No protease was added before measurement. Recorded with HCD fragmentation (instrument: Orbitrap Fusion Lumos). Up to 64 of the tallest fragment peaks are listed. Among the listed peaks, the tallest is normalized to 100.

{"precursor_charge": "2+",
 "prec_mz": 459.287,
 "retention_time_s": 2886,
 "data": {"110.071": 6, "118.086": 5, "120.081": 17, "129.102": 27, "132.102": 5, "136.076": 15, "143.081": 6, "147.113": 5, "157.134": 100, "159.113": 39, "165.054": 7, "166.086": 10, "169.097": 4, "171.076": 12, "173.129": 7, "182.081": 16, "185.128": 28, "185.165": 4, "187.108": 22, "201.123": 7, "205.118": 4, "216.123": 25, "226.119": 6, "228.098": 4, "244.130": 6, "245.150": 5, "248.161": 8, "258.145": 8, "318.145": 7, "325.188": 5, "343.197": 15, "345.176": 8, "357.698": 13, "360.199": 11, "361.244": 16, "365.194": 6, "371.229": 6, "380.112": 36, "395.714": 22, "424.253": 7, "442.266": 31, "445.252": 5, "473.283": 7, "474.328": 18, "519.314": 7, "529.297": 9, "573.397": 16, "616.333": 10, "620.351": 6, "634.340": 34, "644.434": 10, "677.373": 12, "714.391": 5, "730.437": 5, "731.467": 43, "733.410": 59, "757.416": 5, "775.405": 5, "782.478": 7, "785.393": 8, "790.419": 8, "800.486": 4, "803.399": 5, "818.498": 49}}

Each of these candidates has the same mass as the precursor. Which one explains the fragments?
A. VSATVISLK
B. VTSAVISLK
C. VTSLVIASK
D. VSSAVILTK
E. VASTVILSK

D - VSSAVILTK.

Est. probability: 0.99
Marked peaks: 129.10 is y1-H2O, 147.11 is y1, 159.11 is a2, 169.10 is b2-H2O, 187.11 is b2, 248.16 is y2, 258.15 is internal SAV, 345.18 is b4, 361.24 is y3, 371.23 is internal SAVI, 474.33 is y4, 573.40 is y5, 644.43 is y6, 731.47 is y7, 800.49 is y8-H2O, 818.50 is y8